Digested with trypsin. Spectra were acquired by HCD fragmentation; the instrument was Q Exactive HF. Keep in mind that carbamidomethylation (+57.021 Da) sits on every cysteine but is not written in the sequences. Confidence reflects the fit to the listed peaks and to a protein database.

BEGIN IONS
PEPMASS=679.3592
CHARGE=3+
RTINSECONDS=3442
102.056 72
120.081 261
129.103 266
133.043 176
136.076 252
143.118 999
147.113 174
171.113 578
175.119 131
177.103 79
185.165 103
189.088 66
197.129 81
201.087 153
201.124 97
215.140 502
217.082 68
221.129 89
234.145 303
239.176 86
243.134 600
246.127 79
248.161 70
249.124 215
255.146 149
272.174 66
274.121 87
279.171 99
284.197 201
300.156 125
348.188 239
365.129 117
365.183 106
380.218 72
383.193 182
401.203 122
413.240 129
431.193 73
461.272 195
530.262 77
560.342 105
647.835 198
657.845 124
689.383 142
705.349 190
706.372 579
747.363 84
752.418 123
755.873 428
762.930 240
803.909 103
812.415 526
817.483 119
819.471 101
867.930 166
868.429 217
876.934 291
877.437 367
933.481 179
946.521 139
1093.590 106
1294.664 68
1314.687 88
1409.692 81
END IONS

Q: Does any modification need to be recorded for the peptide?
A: Nope.

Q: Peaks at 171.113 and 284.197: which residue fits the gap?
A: A residue mass of 113.084, that of leucine or isoleucine (L/I), matches the observed gap of 113.084.

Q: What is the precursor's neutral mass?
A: (m/z − 1.00728) × 3 = 2035.056 Da.

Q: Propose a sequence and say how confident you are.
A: AVIELTDSNFEKEVLNSK
ID confidence: confident, 99%

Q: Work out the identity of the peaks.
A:
y1	147.11
y2	234.15
y3	348.19
y4	461.27
y5	560.34
y6	689.38
y7	817.48
y8	946.52
y9	1093.59
y11	1294.66
y11^2	647.84
y12	1409.69
y12^2	705.35
y13^2	755.87
y14^2	812.42
y15^2	876.93
y16^2	933.48
b2	171.11
b3	284.20
b4	413.24
y1-H2O	129.10
y13-NH3^2	747.36
y14-NH3^2	803.91
y15-H2O^2	867.93
y15-NH3^2	868.43
a2	143.12
internal-TD-CO	189.09
internal-LT-H2O	197.13
internal-LT	215.14
internal-TD	217.08
internal-IE	243.13
immonium E	102.06
immonium F	120.08
y15^2+i	877.44

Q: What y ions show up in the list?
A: y1, y2, y3, y4, y5, y6, y7, y8, y9, y11, y12, y13, y14, y15 and y16.

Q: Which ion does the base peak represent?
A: The identity of the m/z 143.118 peak is a2: the first 2 residues (AV), charge 1+, minus CO.